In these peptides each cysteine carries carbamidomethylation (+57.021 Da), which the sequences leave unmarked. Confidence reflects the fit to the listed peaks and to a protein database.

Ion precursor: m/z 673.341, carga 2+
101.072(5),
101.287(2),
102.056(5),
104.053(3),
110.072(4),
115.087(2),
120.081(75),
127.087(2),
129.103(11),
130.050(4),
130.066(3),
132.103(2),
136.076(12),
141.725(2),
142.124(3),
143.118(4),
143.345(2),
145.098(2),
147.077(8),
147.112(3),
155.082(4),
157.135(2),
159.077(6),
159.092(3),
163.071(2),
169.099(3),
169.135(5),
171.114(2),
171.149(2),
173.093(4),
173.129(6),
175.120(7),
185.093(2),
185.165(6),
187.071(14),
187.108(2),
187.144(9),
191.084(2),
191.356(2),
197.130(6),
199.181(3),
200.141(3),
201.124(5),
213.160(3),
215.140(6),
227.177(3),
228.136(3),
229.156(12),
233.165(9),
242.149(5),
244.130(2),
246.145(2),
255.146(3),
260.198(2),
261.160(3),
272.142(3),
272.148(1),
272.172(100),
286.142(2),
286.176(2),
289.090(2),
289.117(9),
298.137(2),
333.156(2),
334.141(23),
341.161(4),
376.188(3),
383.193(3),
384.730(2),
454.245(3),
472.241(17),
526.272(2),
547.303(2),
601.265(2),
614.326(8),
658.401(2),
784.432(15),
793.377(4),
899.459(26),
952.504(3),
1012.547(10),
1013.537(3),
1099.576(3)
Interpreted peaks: {"y1": 175.120, "y2": 272.172, "y5": 614.326, "y7": 784.432, "y8": 899.459, "y9": 1012.547, "b2": 187.071, "b3": 334.141, "y2-17": 255.146, "b6-18": 601.265, "a2": 159.077, "int(GL-28)": 143.118, "int(GL)": 171.114, "int(QV-28)": 200.141, "int(QV)": 228.136, "int(FL-28)": 233.165, "int(LQ)": 242.149, "int(FL)": 261.160, "int(LDG)": 286.142, "int(FLD)": 376.188, "imm. Q": 101.072, "imm. F": 120.081}
Peptide: DAFLDGLQVDPR, probability 99%
PTMs: none
Molecular formula: C59H92N16O20
Calculated monoisotopic mass: 1344.6674 Da
Matched intensity: 58%
Cleavages seen: 7 of 11
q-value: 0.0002
Precursor neutral mass: 1344.667 Da

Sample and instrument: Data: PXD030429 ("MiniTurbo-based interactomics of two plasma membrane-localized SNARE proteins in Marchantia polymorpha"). The sample material stems from Marchantia polymorpha. The peptides result from digestion with trypsin. Note that the data were acquired on Q Exactive with HCD fragmentation.